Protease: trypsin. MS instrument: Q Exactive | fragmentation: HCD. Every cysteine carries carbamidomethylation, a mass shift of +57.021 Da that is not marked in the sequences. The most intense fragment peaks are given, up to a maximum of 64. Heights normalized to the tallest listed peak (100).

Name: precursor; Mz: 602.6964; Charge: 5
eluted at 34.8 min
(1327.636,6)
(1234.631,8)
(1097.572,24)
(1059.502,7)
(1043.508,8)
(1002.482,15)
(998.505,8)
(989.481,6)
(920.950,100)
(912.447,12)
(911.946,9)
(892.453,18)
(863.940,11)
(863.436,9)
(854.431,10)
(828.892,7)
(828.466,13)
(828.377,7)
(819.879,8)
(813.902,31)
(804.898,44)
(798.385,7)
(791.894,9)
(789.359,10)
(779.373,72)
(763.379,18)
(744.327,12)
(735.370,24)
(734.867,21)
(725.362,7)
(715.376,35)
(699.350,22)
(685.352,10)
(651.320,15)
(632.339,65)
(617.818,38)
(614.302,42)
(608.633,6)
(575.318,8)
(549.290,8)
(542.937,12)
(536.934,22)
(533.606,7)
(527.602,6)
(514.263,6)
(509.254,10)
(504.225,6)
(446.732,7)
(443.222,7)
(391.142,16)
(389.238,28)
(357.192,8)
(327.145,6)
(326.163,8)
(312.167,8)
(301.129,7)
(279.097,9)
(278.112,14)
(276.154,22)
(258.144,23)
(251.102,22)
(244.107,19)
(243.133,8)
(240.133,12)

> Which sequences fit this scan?
- GKQEAHFSLVHYAGTVDYNIM[Oxidation]GWLEK	99%

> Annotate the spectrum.
920.950 → b17^2
779.373 → y6
632.339 → y5
804.898 → b15-18^2
614.302 → b17^3
617.818 → b11^2
715.376 → y6-64
813.902 → b15^2
389.238 → y3
735.370 → b13^2 M+1
1097.572 → b10
258.144 → y2-18
251.102 → internal-DY-28
699.350 → b12^2
276.154 → y2
734.867 → b13^2
244.107 → internal-GW
763.379 → b14^2
892.453 → y7
391.142 → internal-M[Oxidation]GW
651.320 → b6
1002.482 → b18^2
278.112 → internal-YN
542.937 → b15^3
912.447 → b17-18^2 M+1
863.940 → b16^2 M+1
854.431 → b16-18^2
509.254 → b14^3
911.946 → b17-18^2
863.436 → b16^2
279.097 → internal-DY
357.192 → internal-GWL
549.290 → b10^2
1234.631 → b11
326.163 → b6^2
575.318 → y4
243.133 → internal-LE
998.505 → b9
443.222 → b4
301.129 → internal-HY
1059.502 → b19^2
446.732 → y7^2
798.385 → b7
989.481 → y8-17
504.225 → internal-IM[Oxidation]GW
514.263 → b5